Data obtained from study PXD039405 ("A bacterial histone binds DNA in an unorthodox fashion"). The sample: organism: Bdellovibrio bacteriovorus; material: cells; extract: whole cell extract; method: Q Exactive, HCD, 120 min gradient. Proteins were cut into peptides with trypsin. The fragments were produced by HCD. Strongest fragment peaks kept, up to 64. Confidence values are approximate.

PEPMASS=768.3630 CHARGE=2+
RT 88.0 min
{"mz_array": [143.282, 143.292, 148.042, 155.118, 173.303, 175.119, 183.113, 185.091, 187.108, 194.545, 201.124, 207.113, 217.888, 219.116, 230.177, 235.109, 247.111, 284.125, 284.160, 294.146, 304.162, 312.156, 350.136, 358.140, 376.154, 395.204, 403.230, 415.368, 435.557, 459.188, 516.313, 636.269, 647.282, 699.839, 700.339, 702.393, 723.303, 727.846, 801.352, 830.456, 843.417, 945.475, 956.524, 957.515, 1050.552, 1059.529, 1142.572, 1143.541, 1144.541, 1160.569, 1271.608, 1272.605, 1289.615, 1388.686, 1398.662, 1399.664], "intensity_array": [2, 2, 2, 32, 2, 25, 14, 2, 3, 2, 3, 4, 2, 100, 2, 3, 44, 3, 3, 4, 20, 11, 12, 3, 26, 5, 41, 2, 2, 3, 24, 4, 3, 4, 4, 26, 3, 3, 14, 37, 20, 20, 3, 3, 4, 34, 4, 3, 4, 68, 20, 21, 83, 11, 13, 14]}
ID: M(ox)VETNDQWIVER
Posterior probability: 0.99
Not ruled out: n/a
Modifications: oxidation on M1; Calculated mass: 1534.7086 Da; Share of listed intensity explained: 77%; Bond coverage: 11 of 11; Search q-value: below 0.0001; Protein match: Beta-ketoacyl-[acyl-carrier-protein] synthase III (fabH, A0A150WE27); Location: 29-40; Organism: Bdellovibrio bacteriovorus; Neutral mass: 1534.711 Da; Order not fixed by the main ion series: none
Ions assigned: 219.116 = a2 | 1289.615 = y10 | 1160.569 = y9 | 247.111 = b2 | 403.230 = y3 | 830.456 = y6 | 1059.529 = y8 | 376.154 = b3 | 702.393 = y5 | 175.119 = y1 | 516.313 = y4 | 1272.605 = y10-H2O iso1 | 304.162 = y2 | 945.475 = y7 | 1271.608 = y10-H2O | 183.113 = b2-CH4SO | 312.156 = b3-CH4SO | 1388.686 = y11 | 1144.541 = y9-NH3 iso1 | 1143.541 = y9-NH3 | 358.140 = b3-H2O | 459.188 = b4-H2O